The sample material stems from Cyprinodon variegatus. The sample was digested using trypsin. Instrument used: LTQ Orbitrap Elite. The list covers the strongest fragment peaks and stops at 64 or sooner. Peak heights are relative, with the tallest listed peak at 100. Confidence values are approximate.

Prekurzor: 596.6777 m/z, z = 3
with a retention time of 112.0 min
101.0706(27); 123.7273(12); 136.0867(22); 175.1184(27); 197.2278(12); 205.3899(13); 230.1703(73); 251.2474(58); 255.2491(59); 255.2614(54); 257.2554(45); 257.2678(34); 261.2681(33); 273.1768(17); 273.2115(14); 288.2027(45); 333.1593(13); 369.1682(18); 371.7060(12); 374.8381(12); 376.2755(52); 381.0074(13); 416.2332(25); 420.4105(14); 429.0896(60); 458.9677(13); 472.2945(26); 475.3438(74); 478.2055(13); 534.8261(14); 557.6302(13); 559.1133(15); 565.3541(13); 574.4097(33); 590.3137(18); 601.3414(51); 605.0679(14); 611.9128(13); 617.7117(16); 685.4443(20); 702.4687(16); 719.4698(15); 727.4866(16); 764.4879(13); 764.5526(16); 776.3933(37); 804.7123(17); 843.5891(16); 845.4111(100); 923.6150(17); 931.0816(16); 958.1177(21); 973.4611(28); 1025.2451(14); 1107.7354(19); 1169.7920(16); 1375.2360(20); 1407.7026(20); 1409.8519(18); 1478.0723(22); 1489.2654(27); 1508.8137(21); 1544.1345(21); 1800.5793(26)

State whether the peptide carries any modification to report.
Yes. Reportable: a TMT 6/10/11-plex tag on the N-terminus and a TMT 6/10/11-plex tag on K11.

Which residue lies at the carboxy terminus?
Lysine, written K.

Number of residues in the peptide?
The peptide has 11 residues.

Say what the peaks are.
376.2755 (y1) | 475.3438 (y2) | 574.4097 (y3) | 702.4687 (y4) | 472.2945 (b2) | 601.3414 (b3) | 845.4111 (b5) | 973.4611 (b6) | 685.4443 (y4-NH3) | 101.0706 (imm Q) | 230.1703 (tag ion)

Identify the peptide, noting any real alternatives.
[TMT6plex]-ELEEDQIQVVK[TMT6plex]
How sure: confident, 99%

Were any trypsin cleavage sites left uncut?
None.

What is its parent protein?
Endoplasmic reticulum transmembrane helix translocase (A0A3Q2FBU2), residues 938 to 948 (other genes whose proteins hold it: 1).

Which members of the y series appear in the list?
y1, y2, y3 and y4.